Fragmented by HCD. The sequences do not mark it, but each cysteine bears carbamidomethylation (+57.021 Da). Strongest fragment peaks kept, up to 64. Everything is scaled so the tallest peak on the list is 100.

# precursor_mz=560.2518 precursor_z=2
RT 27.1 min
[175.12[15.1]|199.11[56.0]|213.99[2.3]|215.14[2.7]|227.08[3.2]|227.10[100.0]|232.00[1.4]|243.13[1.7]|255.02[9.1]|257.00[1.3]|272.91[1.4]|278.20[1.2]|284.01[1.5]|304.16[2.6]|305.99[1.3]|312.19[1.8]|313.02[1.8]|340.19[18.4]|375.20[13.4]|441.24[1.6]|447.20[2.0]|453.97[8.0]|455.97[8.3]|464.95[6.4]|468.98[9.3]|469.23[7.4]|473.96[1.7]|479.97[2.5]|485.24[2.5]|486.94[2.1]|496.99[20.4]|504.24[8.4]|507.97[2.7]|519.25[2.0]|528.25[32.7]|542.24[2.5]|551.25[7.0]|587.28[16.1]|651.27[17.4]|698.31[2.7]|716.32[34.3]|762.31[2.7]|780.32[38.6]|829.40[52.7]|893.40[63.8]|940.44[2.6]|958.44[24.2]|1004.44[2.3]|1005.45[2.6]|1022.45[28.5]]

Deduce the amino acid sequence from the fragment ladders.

The neutral mass calculated from the precursor m/z 560.2518 and charge 2+ is 1118.489 Da.

The y series is read from the C-terminus and starts from water plus a proton (19.018):
y1 175.12: +156.10 = R
y2 304.16: +129.04 = E
y3 375.20: +71.04 = A
y4 504.24: +129.04 = E
y5 651.27: +147.03 = M(+15.99)
y6 780.32: +129.05 = E
y7 893.40: +113.08 = L/I
y8 1022.45: +129.05 = E
Mass difference, last y ion to MH+: 97.05 = P

b series, read from the N-terminus, beginning at a proton (1.007):
b2 227.10: +226.09 = a gap (could be E + P, in either order)
b3 340.19: +113.09 = L/I
b4 469.23: +129.04 = E

PEIEM[Oxidation]EAER matches; calculated mass 1118.491 Da. Note that the steps do not separate L from I.

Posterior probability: 0.99
Identified fragments: y1 = 175.12; a2 = 199.11; EI-CO internal = 215.14; b2 = 227.10; EI internal = 243.13; y2 = 304.16; a3 = 312.19; b3 = 340.19; y3 = 375.20; a4 = 441.24; y7++ = 447.20; b4 = 469.23; y4 = 504.24; precursor-CH4SO++ = 528.25; precursor-H2O++ = 551.25; y5-CH4SO = 587.28; y5 = 651.27; y6-CH4SO = 716.32; y6-H2O = 762.31; y6 = 780.32; y7-CH4SO = 829.40; y7 = 893.40; y8-CH4SO = 958.44; y8-H2O = 1004.44; y8-H2O isotope = 1005.45; y8 = 1022.45